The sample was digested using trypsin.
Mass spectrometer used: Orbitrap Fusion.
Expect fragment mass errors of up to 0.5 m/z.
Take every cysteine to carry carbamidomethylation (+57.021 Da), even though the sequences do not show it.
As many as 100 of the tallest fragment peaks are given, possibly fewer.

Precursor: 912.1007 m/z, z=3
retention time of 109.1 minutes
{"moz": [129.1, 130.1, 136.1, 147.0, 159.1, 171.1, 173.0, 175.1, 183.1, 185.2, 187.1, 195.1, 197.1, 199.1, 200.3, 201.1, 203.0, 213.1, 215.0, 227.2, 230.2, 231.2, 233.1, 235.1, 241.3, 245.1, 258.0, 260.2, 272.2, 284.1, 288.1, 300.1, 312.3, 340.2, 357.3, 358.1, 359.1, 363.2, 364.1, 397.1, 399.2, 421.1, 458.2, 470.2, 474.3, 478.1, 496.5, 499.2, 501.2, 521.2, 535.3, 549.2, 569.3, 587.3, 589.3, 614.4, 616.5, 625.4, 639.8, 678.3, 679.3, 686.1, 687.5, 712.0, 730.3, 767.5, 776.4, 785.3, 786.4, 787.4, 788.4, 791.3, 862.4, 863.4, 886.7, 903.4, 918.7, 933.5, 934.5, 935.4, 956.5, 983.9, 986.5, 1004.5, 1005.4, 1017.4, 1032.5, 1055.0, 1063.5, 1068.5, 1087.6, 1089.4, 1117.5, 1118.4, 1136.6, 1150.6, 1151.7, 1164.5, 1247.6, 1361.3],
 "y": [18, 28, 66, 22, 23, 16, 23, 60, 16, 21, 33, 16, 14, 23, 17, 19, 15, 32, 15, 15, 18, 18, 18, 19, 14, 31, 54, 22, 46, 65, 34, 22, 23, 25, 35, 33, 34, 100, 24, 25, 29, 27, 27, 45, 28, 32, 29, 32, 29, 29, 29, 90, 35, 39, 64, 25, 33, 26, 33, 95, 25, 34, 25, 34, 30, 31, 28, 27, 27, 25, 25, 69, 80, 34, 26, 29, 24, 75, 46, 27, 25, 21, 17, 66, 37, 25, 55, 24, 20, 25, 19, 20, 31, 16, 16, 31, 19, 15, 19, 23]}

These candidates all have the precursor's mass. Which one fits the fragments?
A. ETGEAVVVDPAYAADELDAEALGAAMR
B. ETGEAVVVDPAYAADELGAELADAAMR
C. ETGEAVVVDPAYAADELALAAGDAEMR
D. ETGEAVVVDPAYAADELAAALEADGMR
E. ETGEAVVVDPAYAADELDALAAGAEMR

D.

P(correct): 0.99
Annotated peaks:
136.1: Y immonium
175.1: y_1
203.0: a_2
213.1: b_2-H2O
231.2: b_2
260.2: a_3
288.1: b_3
363.2: y_3
364.1: y_3 isotope
399.2: b_4-H2O
470.2: b_5-H2O
478.1: y_4
549.2: y_5
569.3: b_6-H2O
587.3: b_6
678.3: y_6
679.3: y_6 isotope
687.5: b_14^2+
791.3: y_7
862.4: y_8
863.4: y_8 isotope
933.5: y_9
934.5: y_9 isotope
986.5: y_10-H2O
1004.5: y_10
1005.4: y_10 isotope
1068.5: b_11
1117.5: y_11
1118.4: y_11 isotope